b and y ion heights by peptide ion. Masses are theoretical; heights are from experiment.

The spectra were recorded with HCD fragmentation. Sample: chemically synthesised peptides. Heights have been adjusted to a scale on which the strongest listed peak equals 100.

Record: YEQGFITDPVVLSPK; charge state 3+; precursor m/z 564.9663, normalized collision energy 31
147.113  44 <y1> / 244.166  46 <y2> / 293.113  40 <b2> / 331.198  54 <y3> / 370.239  81 <y7++> /
421.172  36 <b3> / 444.282  35 <y4> / 478.193  18 <b4> / 543.350  71 <y5> / 608.353  3 <y11++> /
625.262  31 <b5> / 642.419  27 <y6> / 738.346  4 <b6> / 739.471  100 <y7> / 765.414  4 <y14++> /
854.498  29 <y8> / 954.420  10 <b8> / 955.546  23 <y9> / 1068.630  5 <y10> / 1150.542  3 <b10>

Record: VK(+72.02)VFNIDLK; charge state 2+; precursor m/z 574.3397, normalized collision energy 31
147.113  28 <y1> / 260.197  42 <y2> / 300.192  100 <b2> / 375.224  24 <y3> / 399.260  21 <b3> /
488.308  10 <y4> / 524.805  9 <y8++> / 546.329  3 <b4> / 602.351  17 <y5> / 660.372  2 <b5> /
749.419  59 <y6> / 848.488  82 <y7> / 888.483  2 <b7> / 1001.567  1 <b8> / 1048.604  22 <y8>

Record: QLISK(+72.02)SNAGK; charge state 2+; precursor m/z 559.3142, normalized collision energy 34
147.113  11 <y1> / 204.134  19 <y2> / 242.150  23 <b2> / 275.171  14 <y3> / 338.685  1 <y6++> /
355.234  7 <b3> / 382.201  6 <y7++> / 389.214  12 <y4> / 438.743  3 <y8++> / 442.266  1 <b4> /
476.246  47 <y5> / 676.362  24 <y6> / 763.394  100 <y7> / 876.479  66 <y8> / 971.516  2 <b9> /
989.563  7 <y9>

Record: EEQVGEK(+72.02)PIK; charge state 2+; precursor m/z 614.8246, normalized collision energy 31
147.113  92 <y1> / 259.092  1 <b2> / 260.197  100 <y2> / 372.219  1 <y6++> / 387.151  6 <b3> /
485.230  1 <b8++> / 541.772  1 <b9++> / 543.241  1 <b5> / 550.303  1 <y9++> / 672.284  24 <b6> /
872.400  6 <b7> / 969.452  58 <b8> / 970.557  1 <y8> / 1082.536  3 <b9>

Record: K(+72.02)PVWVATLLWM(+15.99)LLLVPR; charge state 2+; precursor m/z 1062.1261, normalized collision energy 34
175.119  100 <y1> / 272.172  66 <y2> / 298.176  18 <b2>

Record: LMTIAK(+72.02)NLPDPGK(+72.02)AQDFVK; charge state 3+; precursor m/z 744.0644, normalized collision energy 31
147.113  52 <y1> / 197.128  12 <y3++> / 245.132  17 <b2> / 246.181  12 <y2> / 346.180  15 <b3> /
365.712  2 <b6++> / 393.250  9 <y3> / 422.733  1 <b7++> / 459.264  10 <b4> / 508.277  2 <y4> /
531.285  100 <y9++> / 636.335  7 <y5> / 637.325  34 <y11++> / 662.352  4 <b12++> / 707.372  34 <y6> /
730.417  10 <b6> / 844.460  28 <b7> / 886.465  5 <y15++> / 907.488  14 <y7> / 957.544  12 <b8> /
964.510  26 <y8> / 993.006  2 <b17++> / 1042.540  10 <b18++> / 1061.563  86 <y9> / 1169.623  1 <b10> /
1176.589  7 <y10> / 1273.642  35 <y11>

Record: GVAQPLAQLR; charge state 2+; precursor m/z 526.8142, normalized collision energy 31
157.097  28 <b2> / 175.119  14 <y1> / 228.134  16 <b3> / 288.203  1 <y2> / 300.695  1 <y5++> /
349.221  14 <y6++> / 356.193  2 <b4> / 416.262  3 <y3> / 448.769  1 <y8++> / 487.299  7 <y4> /
600.383  3 <y5> / 697.436  100 <y6> / 825.494  2 <y7> / 896.531  6 <y8>

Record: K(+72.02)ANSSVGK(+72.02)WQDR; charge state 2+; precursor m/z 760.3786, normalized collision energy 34
175.119  41 <y1> / 272.160  43 <b2> / 290.146  12 <y2> / 386.203  30 <b3> / 418.204  20 <y3> /
473.235  10 <b4> / 560.267  2 <b5> / 604.284  40 <y4> / 804.400  13 <y5> / 861.421  100 <y6> /
916.473  1 <b8> / 960.490  45 <y7> / 1047.522  43 <y8> / 1134.554  49 <y9> / 1230.611  7 <b10> /
1248.597  82 <y10> / 1319.634  34 <y11>

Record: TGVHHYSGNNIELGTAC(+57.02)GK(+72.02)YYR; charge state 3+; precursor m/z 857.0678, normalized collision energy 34
159.076  3 <b2> / 175.119  17 <y1> / 258.145  4 <b3> / 338.182  9 <y2> / 391.683  1 <b7++> /
395.204  7 <b4> / 420.193  2 <b8++> / 477.215  25 <b9++> / 501.246  12 <y3> / 532.263  14 <b5> /
534.236  100 <b10++> / 574.264  1 <y9++> / 590.778  21 <b11++> / 655.300  17 <b12++> / 695.326  13 <b6> /
701.362  4 <y4> / 711.842  3 <b13++> / 740.352  3 <b14++> / 758.383  33 <y5> / 782.358  8 <b7> /
839.379  5 <b8> / 953.422  17 <b9> / 1067.465  40 <b10> / 1147.520  25 <y9> / 1180.549  11 <b11> /
1309.592  14 <b12> / 1422.676  3 <b13> / 1479.698  2 <b14>